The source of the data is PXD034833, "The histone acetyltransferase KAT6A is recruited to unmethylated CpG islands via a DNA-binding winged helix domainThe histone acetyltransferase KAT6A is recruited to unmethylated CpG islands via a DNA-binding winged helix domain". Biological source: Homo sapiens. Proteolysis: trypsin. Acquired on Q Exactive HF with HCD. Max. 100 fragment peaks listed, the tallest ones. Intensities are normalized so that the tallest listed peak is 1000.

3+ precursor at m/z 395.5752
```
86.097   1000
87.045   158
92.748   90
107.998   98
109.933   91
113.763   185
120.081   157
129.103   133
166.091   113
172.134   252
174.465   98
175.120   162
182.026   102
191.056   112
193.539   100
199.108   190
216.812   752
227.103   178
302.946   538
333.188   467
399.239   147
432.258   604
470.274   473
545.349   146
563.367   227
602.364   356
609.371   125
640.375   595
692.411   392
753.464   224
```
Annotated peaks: 86.097 -> imm(L/I), 175.120 -> y1, 333.188 -> y3, 399.239 -> b3, 432.258 -> y4, 470.274 -> b4, 602.364 -> y6, 640.375 -> b6, 753.464 -> b7
Candidates, best first:
#1 RLEALGLVSAR (99%)
Modified residues: none
Formula: C51H93N17O15
Monoisotopic mass: 1183.7037 Da
Bonds covered: 7 of 10
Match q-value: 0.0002
Protein match: Ras GTPase-activating-like protein IQGAP3 (IQGAP3, Q86VI3)
Location: 1446-1456
Organism: Homo sapiens
Precursor neutral mass: 1183.704 Da
Stretches of unproven order: R1-E3, S9-A10